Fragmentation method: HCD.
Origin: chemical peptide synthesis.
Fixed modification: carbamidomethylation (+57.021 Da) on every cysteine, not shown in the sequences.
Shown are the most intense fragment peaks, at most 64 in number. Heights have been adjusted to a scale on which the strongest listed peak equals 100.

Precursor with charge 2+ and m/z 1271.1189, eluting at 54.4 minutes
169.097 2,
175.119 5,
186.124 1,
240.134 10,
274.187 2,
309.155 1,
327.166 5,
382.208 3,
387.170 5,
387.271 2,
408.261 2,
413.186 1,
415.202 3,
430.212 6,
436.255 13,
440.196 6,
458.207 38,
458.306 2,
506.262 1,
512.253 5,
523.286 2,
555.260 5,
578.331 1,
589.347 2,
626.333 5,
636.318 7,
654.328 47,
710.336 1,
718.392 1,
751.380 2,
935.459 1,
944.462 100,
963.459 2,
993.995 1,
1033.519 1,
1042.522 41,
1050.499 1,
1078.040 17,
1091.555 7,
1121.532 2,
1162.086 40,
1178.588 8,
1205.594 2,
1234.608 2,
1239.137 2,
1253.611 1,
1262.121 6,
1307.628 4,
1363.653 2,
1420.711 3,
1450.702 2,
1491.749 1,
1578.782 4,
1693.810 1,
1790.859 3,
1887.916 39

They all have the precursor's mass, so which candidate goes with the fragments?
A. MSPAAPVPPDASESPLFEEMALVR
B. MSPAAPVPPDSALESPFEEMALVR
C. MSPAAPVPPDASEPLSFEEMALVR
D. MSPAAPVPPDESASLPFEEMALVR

Option B: MSPAAPVPPDSALESPFEEMALVR.

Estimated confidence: 0.99
What each peak is:
| m/z | ion |
|---|---|
| 169.097 | internal PA |
| 175.119 | y1 |
| 240.134 | internal PAA |
| 274.187 | y2 |
| 327.166 | internal SPAA |
| 387.170 | b4 |
| 387.271 | y3 |
| 430.212 | a5 |
| 436.255 | internal PAAPV |
| 440.196 | b5-H2O |
| 458.207 | b5 |
| 458.306 | y4 |
| 506.262 | internal PVPPD |
| 555.260 | b6 |
| 589.347 | y5 |
| 626.333 | a7 |
| 636.318 | b7-H2O |
| 654.328 | b7 |
| 718.392 | y6 |
| 751.380 | b8 |
| 935.459 | y17-H2O 2+ |
| 944.462 | y17 2+ |
| 963.459 | b10 |
| 993.995 | y18 2+ |
| 1033.519 | y19-H2O 2+ |
| 1042.522 | y19 2+ |
| 1050.499 | b11 |
| 1078.040 | y20 2+ |
| 1091.555 | y9 |
| 1121.532 | b12 |
| 1162.086 | y22 2+ |
| 1178.588 | y10 |
| 1205.594 | y23 2+ |
| 1234.608 | b13 |
| 1262.121 | parent-H2O 2+ |
| 1307.628 | y11 |
| 1363.653 | b14 |
| 1420.711 | y12 |
| 1491.749 | y13 |
| 1578.782 | y14 |
| 1693.810 | y15 |
| 1790.859 | y16 |
| 1887.916 | y17 |